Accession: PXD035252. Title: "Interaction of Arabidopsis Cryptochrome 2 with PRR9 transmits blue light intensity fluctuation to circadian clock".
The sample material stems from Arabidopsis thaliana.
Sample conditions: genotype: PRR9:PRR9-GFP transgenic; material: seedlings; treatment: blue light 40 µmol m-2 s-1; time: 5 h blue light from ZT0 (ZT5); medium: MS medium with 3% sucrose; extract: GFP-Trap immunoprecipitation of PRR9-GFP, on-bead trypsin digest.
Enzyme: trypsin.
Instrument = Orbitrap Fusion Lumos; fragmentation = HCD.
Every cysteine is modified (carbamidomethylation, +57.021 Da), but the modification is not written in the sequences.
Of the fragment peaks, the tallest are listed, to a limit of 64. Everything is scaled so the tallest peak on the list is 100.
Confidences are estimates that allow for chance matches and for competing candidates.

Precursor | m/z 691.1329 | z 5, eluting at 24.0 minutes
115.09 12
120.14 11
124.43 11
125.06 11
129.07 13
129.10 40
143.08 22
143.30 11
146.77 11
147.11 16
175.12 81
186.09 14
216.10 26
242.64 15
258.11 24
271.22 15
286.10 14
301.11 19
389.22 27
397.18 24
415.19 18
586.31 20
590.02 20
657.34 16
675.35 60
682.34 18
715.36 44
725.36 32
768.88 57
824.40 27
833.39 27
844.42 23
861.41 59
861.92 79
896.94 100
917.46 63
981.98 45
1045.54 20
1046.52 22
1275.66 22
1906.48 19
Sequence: AASKEVEAGSQSTNEGIAGQSSSTEKPKEEESAK (0.90)
Formula: C139H231N41O61; Calculated mass: 3450.6234 Da; Precursor mass error: +1.4 ppm; Matched intensity: 64%; Bonds covered: 13 of 33; Precursor neutral mass: 3450.628 Da; Order not shown by the fragments: S3-V6, A8-N14, G16-I17, G19-Q20, T24-E25, P27-A33
Annotation:
y17++	896.94
y16++ M+1	861.92
y8	917.46
y16++	861.41
y14++	768.88
y19++	981.98
b7	715.36
y1-H2O	129.10
y13++	725.36
y15-NH3++	824.40
int SQ	216.10
int EAG	258.11
b2	143.08
y11	1275.66
y20++	1046.52
b6	586.31
y9	1045.54
int NEG	301.11
y1	147.11
int GQ	186.09
int AG	129.07
a2	115.09